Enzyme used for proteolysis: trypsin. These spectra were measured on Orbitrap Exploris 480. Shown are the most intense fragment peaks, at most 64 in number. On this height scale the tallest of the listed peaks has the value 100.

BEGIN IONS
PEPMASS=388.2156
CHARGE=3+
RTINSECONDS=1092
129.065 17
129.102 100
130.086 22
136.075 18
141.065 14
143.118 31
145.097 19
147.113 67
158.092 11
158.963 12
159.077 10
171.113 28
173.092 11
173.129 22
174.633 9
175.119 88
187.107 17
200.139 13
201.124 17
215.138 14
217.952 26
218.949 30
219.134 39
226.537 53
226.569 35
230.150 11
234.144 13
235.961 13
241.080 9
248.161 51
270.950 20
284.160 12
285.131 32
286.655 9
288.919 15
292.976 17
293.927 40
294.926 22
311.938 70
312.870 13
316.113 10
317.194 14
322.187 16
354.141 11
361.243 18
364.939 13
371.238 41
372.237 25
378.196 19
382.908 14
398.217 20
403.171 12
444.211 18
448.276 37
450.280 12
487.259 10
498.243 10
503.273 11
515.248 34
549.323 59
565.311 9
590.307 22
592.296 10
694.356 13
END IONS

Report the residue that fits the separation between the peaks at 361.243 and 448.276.
They sit 87.033 apart, and that matches serine (S) (residue mass 87.032).

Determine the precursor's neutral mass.
It comes to 1161.625 Da, via (m/z − 1.00728) × 3.

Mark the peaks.
147.113 -> y1+ +K, 248.161 -> y2+ +T, 361.243 -> y3+ +L, 448.276 -> y4+ +S, 549.323 -> y5+ +T, 200.139 -> b2+ +AK, 444.211 -> b4+ +ED, 515.248 -> b5+ +A, 129.102 -> y1-H2O+, 130.086 -> y1-NH3+, 230.150 -> y2-H2O+, 316.113 -> internal EDA

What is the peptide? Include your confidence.
AKEDAVTSLTK [99%]